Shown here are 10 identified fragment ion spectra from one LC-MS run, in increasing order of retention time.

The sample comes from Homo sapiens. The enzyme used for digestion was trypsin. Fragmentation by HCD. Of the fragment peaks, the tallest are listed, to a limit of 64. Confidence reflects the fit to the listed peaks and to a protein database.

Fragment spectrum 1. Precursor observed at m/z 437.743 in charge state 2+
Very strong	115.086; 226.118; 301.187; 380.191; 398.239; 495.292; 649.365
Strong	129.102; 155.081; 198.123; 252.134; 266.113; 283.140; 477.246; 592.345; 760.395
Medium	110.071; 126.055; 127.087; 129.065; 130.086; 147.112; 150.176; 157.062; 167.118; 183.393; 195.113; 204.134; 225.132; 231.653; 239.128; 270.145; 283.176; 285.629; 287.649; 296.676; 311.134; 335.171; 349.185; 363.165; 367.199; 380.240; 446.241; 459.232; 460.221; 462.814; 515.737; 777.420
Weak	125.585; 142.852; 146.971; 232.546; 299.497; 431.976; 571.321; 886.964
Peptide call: PQGPPPPGK, near certain, 99%
Peak assignments: 127.087 internal-GP-CO, 129.102 y(1)-H2O, 130.086 y(1)-NH3, 147.112 y(1), 155.081 internal-GP, 167.118 internal-PP-CO, 195.113 internal-PP, 198.123 a(2), 204.134 y(2), 226.118 b(2), 252.134 internal-GPP, 266.113 b(3)-NH3, 283.140 b(3), 283.176 y(3)-H2O, 296.676 y(6)^2, 301.187 y(3), 349.185 internal-GPPP, 363.165 b(4)-NH3, 380.191 b(4), 398.239 y(4), 446.241 internal-PPPPG, 459.232 b(5)-H2O, 460.221 b(5)-NH3, 477.246 b(5), 495.292 y(5), 592.345 y(6), 649.365 y(7), 760.395 y(8)-NH3, 777.420 y(8)

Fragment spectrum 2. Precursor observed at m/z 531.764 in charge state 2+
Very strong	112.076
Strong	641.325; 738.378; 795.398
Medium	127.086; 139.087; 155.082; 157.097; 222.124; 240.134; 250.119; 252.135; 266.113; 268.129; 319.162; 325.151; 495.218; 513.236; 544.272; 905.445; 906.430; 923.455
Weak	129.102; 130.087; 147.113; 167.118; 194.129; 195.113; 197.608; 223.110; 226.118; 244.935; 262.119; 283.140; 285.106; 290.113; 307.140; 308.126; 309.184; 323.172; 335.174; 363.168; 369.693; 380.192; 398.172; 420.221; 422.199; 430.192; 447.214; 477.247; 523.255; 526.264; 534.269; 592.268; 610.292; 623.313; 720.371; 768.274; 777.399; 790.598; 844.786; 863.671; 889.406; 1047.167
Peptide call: [Acetyl]-PQGPPPQGDK, near certain, 99%
Peak assignments: 112.076 a(1), 127.086 internal-GP-CO, 129.102 y(1)-H2O, 130.087 y(1)-NH3, 147.113 y(1), 155.082 internal-GP, 167.118 internal-PP-CO, 195.113 internal-PP, 226.118 internal-PQ, 240.134 a(2), 250.119 b(2)-H2O, 252.135 internal-GPP, 268.129 b(2), 283.140 internal-QGP, 307.140 b(3)-H2O, 308.126 b(3)-NH3, 319.162 y(3), 323.172 internal-PPQ, 325.151 b(3), 369.693 y(7)^2, 380.192 internal-QGPP, 420.221 internal-PPPQ, 422.199 b(4), 430.192 y(4)-NH3, 447.214 y(4), 477.247 internal-PPPQG, 495.218 internal-PPQGD, 523.255 parent-NH3^2, 526.264 y(5)-H2O, 544.272 y(5), 623.313 y(6)-H2O, 641.325 y(6), 720.371 y(7)-H2O, 738.378 y(7), 795.398 y(8), 905.445 y(9)-H2O, 906.430 y(9)-NH3, 923.455 y(9)

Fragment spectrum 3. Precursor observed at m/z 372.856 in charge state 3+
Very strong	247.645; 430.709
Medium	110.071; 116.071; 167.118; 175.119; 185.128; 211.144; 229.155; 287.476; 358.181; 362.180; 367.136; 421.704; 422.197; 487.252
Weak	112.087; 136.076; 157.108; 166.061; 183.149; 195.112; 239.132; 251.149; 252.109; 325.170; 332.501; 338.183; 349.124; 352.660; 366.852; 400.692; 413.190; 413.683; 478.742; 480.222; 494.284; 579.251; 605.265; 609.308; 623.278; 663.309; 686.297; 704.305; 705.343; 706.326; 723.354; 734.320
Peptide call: [Acetyl]-TIHNDYRR, near certain, 99%
Peak assignments: 110.071 imm H, 112.087 imm R-NH3, 116.071 a(1), 136.076 imm Y, 157.108 y(1)-H2O, 175.119 y(1), 229.155 a(2), 239.132 y(3)-NH3^2, 247.645 y(3)^2, 251.149 internal-IH, 252.109 internal-HN, 287.476 y(6)^3, 325.170 y(7)^3, 362.180 y(5)^2, 366.852 parent-H2O^3, 367.136 internal-HND, 421.704 y(6)-H2O^2, 422.197 y(6)-NH3^2, 430.709 y(6)^2, 478.742 y(7)-NH3^2, 480.222 internal-IHND, 487.252 y(7)^2, 494.284 y(3), 605.265 b(5)-H2O, 609.308 y(4), 623.278 b(5), 705.343 y(5)-H2O, 706.326 y(5)-NH3, 723.354 y(5)

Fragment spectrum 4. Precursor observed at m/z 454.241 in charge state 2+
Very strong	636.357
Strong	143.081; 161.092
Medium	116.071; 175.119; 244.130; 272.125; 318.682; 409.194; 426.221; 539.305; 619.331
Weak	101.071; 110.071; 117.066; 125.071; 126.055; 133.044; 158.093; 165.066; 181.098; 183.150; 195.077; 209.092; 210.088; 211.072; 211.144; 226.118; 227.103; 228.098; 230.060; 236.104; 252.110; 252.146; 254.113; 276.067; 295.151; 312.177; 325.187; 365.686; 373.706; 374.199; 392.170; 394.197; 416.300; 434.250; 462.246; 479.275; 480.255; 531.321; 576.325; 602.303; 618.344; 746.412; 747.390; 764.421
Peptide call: [Acetyl]-TQPLNHR, near certain, 99%
Peak assignments: 101.071 imm Q, 110.071 imm H, 116.071 a(1), 158.093 y(1)-NH3, 175.119 y(1), 183.150 internal-PL-CO, 211.144 internal-PL, 226.118 internal-QP, 244.130 a(2), 252.110 internal-NH, 254.113 b(2)-H2O, 272.125 b(2), 295.151 y(2)-NH3, 312.177 y(2), 318.682 y(5)^2, 325.187 internal-PLN, 374.199 y(6)-NH3^2, 409.194 y(3)-NH3, 426.221 y(3), 462.246 internal-PLNH, 539.305 y(4), 619.331 y(5)-NH3, 636.357 y(5), 747.390 y(6)-NH3, 764.421 y(6)

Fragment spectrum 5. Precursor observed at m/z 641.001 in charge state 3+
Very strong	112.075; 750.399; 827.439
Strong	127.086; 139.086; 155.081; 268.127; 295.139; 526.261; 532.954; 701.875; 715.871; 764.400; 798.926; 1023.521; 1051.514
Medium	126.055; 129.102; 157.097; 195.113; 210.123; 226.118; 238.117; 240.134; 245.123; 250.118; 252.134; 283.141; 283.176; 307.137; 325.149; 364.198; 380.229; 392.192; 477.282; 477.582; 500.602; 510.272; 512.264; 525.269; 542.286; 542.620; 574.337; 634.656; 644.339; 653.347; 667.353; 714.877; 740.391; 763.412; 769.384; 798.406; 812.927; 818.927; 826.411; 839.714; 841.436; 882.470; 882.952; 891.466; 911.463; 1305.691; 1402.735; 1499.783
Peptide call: [Acetyl]-PQGPPPPGKPQGPPAQGGSK, very likely, 90%
Peak assignments: 112.075 a(1), 127.086 internal-GP-CO, 129.102 y(1)-H2O, 155.081 internal-GP, 195.113 internal-PP, 226.118 internal-PQ, 240.134 a(2), 250.118 b(2)-H2O, 252.134 internal-GPP, 268.127 b(2), 283.141 internal-QGP, 283.176 internal-PGK, 307.137 b(3)-H2O, 325.149 b(3), 380.229 internal-PPGK, 477.282 internal-PPPGK, 512.264 y(11)^2, 532.954 y(17)^3, 574.337 internal-PPPPGK, 644.339 y(7), 653.347 y(14)^2, 701.875 y(15)^2, 750.399 y(16)^2, 798.406 y(9), 798.926 y(17)^2, 818.927 y(18)-NH3^2, 827.439 y(18)^2, 882.470 y(19)-H2O^2, 882.952 y(19)-NH3^2, 891.466 y(19)^2, 1023.521 y(11), 1305.691 y(14), 1402.735 y(15), 1499.783 y(16)

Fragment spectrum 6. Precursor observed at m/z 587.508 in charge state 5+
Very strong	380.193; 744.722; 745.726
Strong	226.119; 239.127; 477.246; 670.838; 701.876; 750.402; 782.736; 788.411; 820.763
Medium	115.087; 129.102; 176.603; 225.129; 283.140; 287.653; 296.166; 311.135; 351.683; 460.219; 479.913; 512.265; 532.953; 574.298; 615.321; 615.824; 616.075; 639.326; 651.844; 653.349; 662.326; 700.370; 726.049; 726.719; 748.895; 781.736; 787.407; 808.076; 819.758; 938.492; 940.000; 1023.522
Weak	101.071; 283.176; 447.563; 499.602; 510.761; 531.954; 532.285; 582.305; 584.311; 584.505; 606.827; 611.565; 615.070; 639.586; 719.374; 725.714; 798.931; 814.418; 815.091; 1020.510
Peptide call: PQGPPPQGGNKPQGPPPPGKPQGPPPQGDK, very likely, 90%
Peak assignments: 101.071 imm Q, 129.102 y(1)-H2O, 226.119 b(2), 283.140 b(3), 283.176 internal-PGK, 380.193 b(4), 460.219 b(5)-NH3, 477.246 b(5), 499.602 y(15)^3, 510.761 y(10)^2, 531.954 y(16)^3, 532.285 y(16)^3+i, 574.298 b(6), 651.844 y(13)^2, 662.326 b(14)-NH3^2, 670.838 b(14)^2, 700.370 y(14)^2, 725.714 y(22)^3, 726.049 y(22)^3+i, 744.722 y(23)^3, 748.895 y(15)^2, 787.407 y(24)^3, 788.411 y(16)-H2O^2, 819.758 y(25)^3, 938.492 y(19)^2, 1020.510 y(10)

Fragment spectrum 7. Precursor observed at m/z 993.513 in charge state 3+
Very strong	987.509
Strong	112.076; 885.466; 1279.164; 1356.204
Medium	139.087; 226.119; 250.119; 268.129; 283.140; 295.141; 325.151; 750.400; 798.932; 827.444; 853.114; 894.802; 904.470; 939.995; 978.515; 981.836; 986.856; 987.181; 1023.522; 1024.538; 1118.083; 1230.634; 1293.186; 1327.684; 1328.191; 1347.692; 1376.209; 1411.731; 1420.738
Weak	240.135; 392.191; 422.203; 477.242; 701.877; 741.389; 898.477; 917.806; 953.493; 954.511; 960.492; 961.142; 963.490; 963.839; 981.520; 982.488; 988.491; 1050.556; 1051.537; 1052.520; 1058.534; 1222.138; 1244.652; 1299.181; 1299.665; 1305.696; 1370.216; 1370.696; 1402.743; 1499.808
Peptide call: [Acetyl]-PQGPPPQGGNKPQGPPPPGKPQGPPAQGGSK, very likely, 90%
Peak assignments: 112.076 a(1), 226.119 internal-PQ, 240.135 a(2), 250.119 b(2)-H2O, 268.129 b(2), 283.140 internal-QGP, 325.151 b(3), 422.203 b(4), 477.242 internal-PPPQG, 701.877 y(15)^2, 741.389 y(8), 750.400 y(16)^2, 798.932 y(17)^2, 827.444 y(18)^2, 885.466 y(28)^3, 904.470 y(29)^3, 939.995 y(20)^2, 978.515 b(20)^2, 987.509 parent-H2O^3, 1023.522 y(11), 1118.083 y(24)^2, 1222.138 y(26)-NH3^2, 1230.634 y(26)^2, 1279.164 y(27)^2, 1305.696 y(14), 1327.684 y(28)^2, 1328.191 y(28)^2+i, 1347.692 y(29)-NH3^2, 1356.204 y(29)^2, 1402.743 y(15), 1411.731 y(30)-NH3^2, 1499.808 y(16)

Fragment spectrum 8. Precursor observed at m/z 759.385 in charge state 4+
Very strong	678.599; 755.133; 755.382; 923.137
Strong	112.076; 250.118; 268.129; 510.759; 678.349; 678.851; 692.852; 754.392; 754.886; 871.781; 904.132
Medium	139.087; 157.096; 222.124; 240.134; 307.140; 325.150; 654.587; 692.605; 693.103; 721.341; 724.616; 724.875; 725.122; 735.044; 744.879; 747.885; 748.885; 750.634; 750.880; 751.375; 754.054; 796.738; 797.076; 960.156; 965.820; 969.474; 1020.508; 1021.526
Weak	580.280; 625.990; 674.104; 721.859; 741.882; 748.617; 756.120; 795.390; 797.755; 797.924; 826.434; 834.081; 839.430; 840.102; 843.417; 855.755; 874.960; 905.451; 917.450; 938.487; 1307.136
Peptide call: [Acetyl]-PQGPPQQGGNRPQGPPPPGKPQGPPPQGDK, very likely, 90%
Peak assignments: 112.076 a(1), 240.134 a(2), 250.118 b(2)-H2O, 268.129 b(2), 307.140 b(3)-H2O, 325.150 b(3), 510.759 y(10)^2, 580.280 b(11)^2, 625.990 y(19)^3, 678.349 y(27)^4, 678.599 y(27)^4+i, 678.851 y(27)^4+2i, 692.605 y(28)^4, 692.852 b(13)^2, 721.341 b(14)^2, 724.616 y(29)^4, 735.044 y(22)^3, 748.885 y(15)^2, 754.054 y(23)^3, 754.392 y(23)^3+i, 754.886 parent-H2O^4, 755.133 parent-NH3^4, 755.382 parent-NH3^4+i, 795.390 y(8), 796.738 y(24)^3, 797.076 y(24)^3+i, 839.430 y(25)^3, 871.781 y(26)^3, 904.132 y(27)^3, 905.451 y(9)-H2O, 923.137 y(28)^3, 938.487 y(19)^2, 965.820 y(29)^3, 1020.508 y(10)

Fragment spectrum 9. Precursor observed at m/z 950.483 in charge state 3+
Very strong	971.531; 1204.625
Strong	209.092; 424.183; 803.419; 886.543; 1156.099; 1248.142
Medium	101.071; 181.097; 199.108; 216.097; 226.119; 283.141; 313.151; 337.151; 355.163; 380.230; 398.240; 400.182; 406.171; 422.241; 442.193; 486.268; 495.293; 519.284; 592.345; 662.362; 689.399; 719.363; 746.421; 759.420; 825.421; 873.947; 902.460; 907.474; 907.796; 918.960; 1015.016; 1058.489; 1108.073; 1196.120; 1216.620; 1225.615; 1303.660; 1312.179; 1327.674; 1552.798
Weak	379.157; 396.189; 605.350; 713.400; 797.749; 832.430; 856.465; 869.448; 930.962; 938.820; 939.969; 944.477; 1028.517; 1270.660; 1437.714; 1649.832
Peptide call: [Acetyl]-SPQSPPGKPQGPPPQGGNQPQGPPPPPGK, near certain, 99%
Peak assignments: 101.071 imm Q, 199.108 a(2), 209.092 b(2)-H2O, 216.097 internal-QS, 226.119 internal-PQ, 283.141 internal-PQG, 313.151 internal-PQS, 337.151 b(3)-H2O, 355.163 b(3), 380.230 y(4)-H2O, 398.240 y(4), 424.183 b(4)-H2O, 442.193 b(4), 486.268 y(10)^2, 495.293 y(5), 592.345 y(6), 689.399 y(7), 746.421 y(8), 825.421 y(17)^2, 832.430 y(26)^3, 873.947 y(18)^2, 902.460 y(19)^2, 907.474 y(28)^3, 930.962 b(19)-H2O^2, 944.477 parent-H2O^3, 971.531 y(10), 1015.016 y(21)^2, 1028.517 b(10)-H2O, 1156.099 y(24)^2, 1196.120 y(25)-NH3^2, 1204.625 y(25)^2, 1248.142 y(26)^2, 1270.660 y(13), 1303.660 y(27)-NH3^2, 1312.179 y(27)^2, 1327.674 y(14), 1552.798 y(16), 1649.832 y(17)

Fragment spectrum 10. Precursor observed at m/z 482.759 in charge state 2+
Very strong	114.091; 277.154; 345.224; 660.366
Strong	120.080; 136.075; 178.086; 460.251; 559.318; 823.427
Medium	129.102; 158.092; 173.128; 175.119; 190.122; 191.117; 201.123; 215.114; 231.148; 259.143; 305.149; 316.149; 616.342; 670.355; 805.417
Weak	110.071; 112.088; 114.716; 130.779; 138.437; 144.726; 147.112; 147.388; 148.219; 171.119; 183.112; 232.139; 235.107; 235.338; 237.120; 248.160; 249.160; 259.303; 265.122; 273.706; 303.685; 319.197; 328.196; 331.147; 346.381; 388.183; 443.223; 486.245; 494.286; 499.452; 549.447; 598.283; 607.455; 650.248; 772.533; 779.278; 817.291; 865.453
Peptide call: [Acetyl]-VYTVDLGR, near certain, 99%
Peak assignments: 112.088 imm R-NH3, 114.091 a(1), 136.075 imm Y, 158.092 y(1)-NH3, 173.128 internal-TV-CO, 175.119 y(1), 183.112 internal-TV-H2O, 201.123 internal-TV, 215.114 y(2)-NH3, 232.139 y(2), 277.154 a(2), 305.149 b(2), 316.149 internal-TVD, 328.196 y(3)-NH3, 345.224 y(3), 388.183 b(3)-H2O, 443.223 y(4)-NH3, 460.251 y(4), 559.318 y(5), 660.366 y(6), 805.417 y(7)-H2O, 823.427 y(7)